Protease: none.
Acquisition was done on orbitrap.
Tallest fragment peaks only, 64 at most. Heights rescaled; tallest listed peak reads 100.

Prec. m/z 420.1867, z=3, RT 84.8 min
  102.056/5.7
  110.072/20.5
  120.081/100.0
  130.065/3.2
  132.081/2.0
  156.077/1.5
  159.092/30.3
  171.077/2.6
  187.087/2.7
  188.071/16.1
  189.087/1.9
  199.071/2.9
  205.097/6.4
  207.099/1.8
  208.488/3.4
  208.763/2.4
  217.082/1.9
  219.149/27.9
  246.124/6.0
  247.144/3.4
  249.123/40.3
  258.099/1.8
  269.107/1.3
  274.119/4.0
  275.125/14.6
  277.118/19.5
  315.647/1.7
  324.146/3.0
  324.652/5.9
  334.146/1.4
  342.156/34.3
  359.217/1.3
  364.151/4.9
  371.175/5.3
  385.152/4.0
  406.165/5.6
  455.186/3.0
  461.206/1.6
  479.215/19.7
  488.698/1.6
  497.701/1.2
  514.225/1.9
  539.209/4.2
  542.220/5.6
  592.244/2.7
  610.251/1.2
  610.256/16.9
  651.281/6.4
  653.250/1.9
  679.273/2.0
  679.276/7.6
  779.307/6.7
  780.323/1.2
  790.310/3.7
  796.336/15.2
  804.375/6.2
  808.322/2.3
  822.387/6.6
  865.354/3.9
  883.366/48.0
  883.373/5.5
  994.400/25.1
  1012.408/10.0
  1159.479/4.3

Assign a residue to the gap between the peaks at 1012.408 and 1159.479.
The gap equals 147.071 and corresponds to phenylalanine (F), which has a residue mass of 147.068.

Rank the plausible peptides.
VFESWMHHW (very high)

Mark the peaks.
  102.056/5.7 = imm(E)
  110.072/20.5 = imm(H)
  120.081/100.0 = imm(F)
  130.065/3.2 = ?
  132.081/2.0 = ?
  156.077/1.5 = ?
  159.092/30.3 = imm(W)
  171.077/2.6 = ?
  187.087/2.7 = y1-H2O
  188.071/16.1 = ?
  189.087/1.9 = internal-ES-CO
  199.071/2.9 = internal-ES-H2O
  205.097/6.4 = y1
  207.099/1.8 = ?
  208.488/3.4 = ?
  208.763/2.4 = ?
  217.082/1.9 = internal-ES
  219.149/27.9 = a2
  246.124/6.0 = internal-SW-CO
  247.144/3.4 = b2
  249.123/40.3 = internal-FE-CO
  258.099/1.8 = ?
  269.107/1.3 = internal-MH
  274.119/4.0 = internal-SW
  275.125/14.6 = internal-HH
  277.118/19.5 = internal-FE
  315.647/1.7 = ?
  324.146/3.0 = y2-H2O
  324.652/5.9 = ?
  334.146/1.4 = ?
  342.156/34.3 = y2
  359.217/1.3 = ?
  364.151/4.9 = internal-FES
  371.175/5.3 = ?
  385.152/4.0 = ?
  406.165/5.6 = internal-MHH
  455.186/3.0 = internal-WMH
  461.206/1.6 = y3-H2O
  479.215/19.7 = y3
  488.698/1.6 = ?
  497.701/1.2 = y7-H2O++
  514.225/1.9 = ?
  539.209/4.2 = ?
  542.220/5.6 = internal-SWMH
  592.244/2.7 = y4-H2O
  610.251/1.2 = ?
  610.256/16.9 = y4
  651.281/6.4 = ?
  653.250/1.9 = ?
  679.273/2.0 = ?
  679.276/7.6 = ?
  779.307/6.7 = ?
  780.323/1.2 = ?
  790.310/3.7 = ?
  796.336/15.2 = y5
  804.375/6.2 = ?
  808.322/2.3 = ?
  822.387/6.6 = ?
  865.354/3.9 = y6-H2O
  883.366/48.0 = y6
  883.373/5.5 = ?
  994.400/25.1 = y7-H2O
  1012.408/10.0 = y7
  1159.479/4.3 = y8